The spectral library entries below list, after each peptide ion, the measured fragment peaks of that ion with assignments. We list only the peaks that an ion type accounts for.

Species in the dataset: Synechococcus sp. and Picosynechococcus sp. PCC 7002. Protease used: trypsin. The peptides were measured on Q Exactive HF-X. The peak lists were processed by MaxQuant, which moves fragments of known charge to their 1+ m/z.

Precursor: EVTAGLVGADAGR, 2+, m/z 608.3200
(201.123 80) a2
(211.107 22) b2-18
(229.118 31) b2
(230.113 22) int(TAG)
(303.177 58) y3
(312.153 42) b3-18
(383.192 14) b4-18
(418.202 9) y4
(440.215 27) b5-18
(458.227 12) b5
(546.262 100) y6
(553.299 9) b6-18
(571.310 9) b6
(645.328 96) y7
(758.408 26) y8
(815.435 88) y9
(886.468 33) y10
(987.516 68) y11
ID confidence: 99%

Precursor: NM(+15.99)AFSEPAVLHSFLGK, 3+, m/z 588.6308
(204.134 12) y2
(262.085 44) b2
(268.165 19) int(PAV)
(276.166 100) y5^2
(316.099 11) b3-17
(333.122 14) b3
(464.288 15) y4
(534.814 13) y10^2
(688.374 23) y6
(801.458 21) y7
(1068.605 30) y10
ID confidence: 99%